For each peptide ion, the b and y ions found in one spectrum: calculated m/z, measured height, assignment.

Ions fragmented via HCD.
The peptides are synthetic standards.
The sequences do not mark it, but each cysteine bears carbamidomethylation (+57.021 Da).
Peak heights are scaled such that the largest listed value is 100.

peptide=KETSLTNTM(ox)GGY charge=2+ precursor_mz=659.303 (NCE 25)
[182.081,100] [y1]
[559.309,85] [b5]
[1022.482,74] [b9]
[296.124,71] [y3]
[660.356,56] [b6]
[759.298,56] [y7]
[544.207,47] [y5]
[239.103,45] [y2]
[443.159,42] [y4]
[568.766,41] [b11^2+]
[658.250,39] [y6]
[1136.525,35] [b11]
[774.399,33] [b7]
[875.447,33] [b8]
[1079.504,29] [b10]
[540.255,27] [b10^2+]
[359.193,26] [b3]
[446.225,15] [b4]
[511.745,12] [b9^2+]
[872.382,12] [y8]
[959.414,12] [y9]
[258.145,11] [b2]
[438.227,8] [b8^2+]
[1060.462,6] [y10]

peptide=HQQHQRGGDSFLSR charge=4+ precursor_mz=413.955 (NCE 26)
[375.235,100] [y3]
[566.256,88] [b10^2+]
[262.151,68] [y2]
[522.740,48] [b9^2+]
[348.829,24] [b9^3+]
[639.790,23] [b11^2+]
[377.839,15] [b10^3+]
[522.303,11] [y4]
[175.119,10] [y1]
[266.125,9] [b2]
[561.786,9] [y10^2+]
[188.121,6] [y3^2+]
[609.336,5] [y5]
[261.655,2] [y4^2+]
[394.183,2] [b3]
[408.205,2] [b6^2+]
[420.546,2] [y11^3+]
[465.226,2] [b8^2+]
[497.757,2] [y9^2+]
[531.242,2] [b4]

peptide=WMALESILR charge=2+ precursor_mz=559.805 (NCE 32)
[801.483,100] [y7]
[932.523,32] [y8]
[730.446,26] [y6]
[617.362,19] [y5]
[488.319,17] [y4]
[318.127,14] [b2]
[389.164,9] [b3]
[175.119,6] [y1]
[288.203,3] [y2]
[401.287,2] [y3]

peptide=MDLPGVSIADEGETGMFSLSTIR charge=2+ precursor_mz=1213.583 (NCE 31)
[1613.748,100] [y15]
[1034.007,79] [y20^2+]
[1813.864,64] [y17]
[1542.710,62] [y14]
[1298.641,57] [y12]
[1427.683,56] [y13]
[1112.577,46] [y10]
[676.399,29] [y6]
[247.075,28] [b2]
[823.467,28] [y7]
[1011.529,26] [y9]
[1726.832,22] [y16]
[360.159,20] [b3]
[175.119,16] [y1]
[476.283,15] [y4]
[613.301,13] [b6]
[589.367,12] [y5]
[389.251,11] [y3]
[1241.620,11] [y11]
[1969.953,8] [y19]
[884.455,7] [b9]
[954.508,7] [y8]
[514.233,6] [b5]

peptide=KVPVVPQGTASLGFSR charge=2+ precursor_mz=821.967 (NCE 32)
[1120.575,100] [y11]
[560.791,24] [y11^2+]
[1415.764,18] [y14]
[1219.643,10] [y12]
[895.463,9] [y9]
[708.386,6] [y14^2+]
[610.325,5] [y12^2+]
[228.171,3] [b2]
[523.360,3] [b5]
[1023.522,3] [y10]
[175.119,2] [y1]
[466.241,2] [y4]
[666.357,2] [y6]
[737.394,2] [y7]
[838.442,2] [y8]
[1318.711,2] [y13]
[424.292,1] [b4]

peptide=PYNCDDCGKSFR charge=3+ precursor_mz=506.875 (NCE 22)
[629.751,100] [y10^2+]
[711.282,57] [y11^2+]
[377.687,26] [y6^2+]
[435.200,18] [y7^2+]
[261.123,16] [b2]
[572.729,16] [y9^2+]
[765.251,9] [b6]
[650.224,8] [b5]
[409.219,7] [y3]
[375.166,4] [b3]
[492.714,4] [y8^2+]
[594.336,3] [y5]
[175.119,2] [y1]
[297.672,2] [y5^2+]
[754.366,2] [y6]
[984.420,1] [y8]

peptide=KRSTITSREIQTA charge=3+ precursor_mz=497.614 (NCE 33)
[650.870,100] [b11^2+]
[586.841,48] [b10^2+]
[191.103,28] [y2]
[530.299,23] [b9^2+]
[701.394,12] [b12^2+]
[586.367,7] [b5]
[293.687,4] [b5^2+]
[344.211,2] [b6^2+]
[465.778,2] [b8^2+]
[804.421,2] [y7]
[905.469,2] [y8]
[473.283,1] [b4]

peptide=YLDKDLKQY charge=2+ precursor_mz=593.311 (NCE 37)
[635.304,100] [b5]
[182.081,75] [y1]
[277.155,69] [b2]
[438.235,60] [y3]
[748.388,52] [b6]
[392.182,48] [b3]
[310.140,46] [y2]
[909.468,38] [y7]
[502.774,23] [b8^2+]
[455.237,21] [y7^2+]
[794.441,21] [y6]
[511.779,19] [y8^2+]
[520.277,19] [b4]
[551.319,17] [y4]
[666.346,15] [y5]
[876.483,15] [b7]
[1022.552,13] [y8]
[397.724,12] [y6^2+]
[438.745,4] [b7^2+]
[1004.541,4] [b8]

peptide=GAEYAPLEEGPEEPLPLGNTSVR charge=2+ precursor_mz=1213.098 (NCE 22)
[967.497,100] [y18^2+]
[843.468,41] [y8]
[492.209,28] [b5]
[1053.605,28] [y10]
[1003.015,24] [y19^2+]
[1465.765,24] [y14]
[960.431,21] [b9]
[1408.743,17] [y13]
[1933.987,17] [y18]
[831.388,14] [b8]
[1017.452,14] [b10]
[1372.590,14] [b13]
[1582.727,14] [b15]
[1594.807,14] [y15]
[633.331,10] [y6]
[175.119,7] [y1]
[702.346,7] [b7]
[1084.547,7] [y20^2+]
[1182.648,7] [y11]
[1723.850,7] [y16]
[421.172,3] [b4]
[462.267,3] [y4]
[1243.548,3] [b12]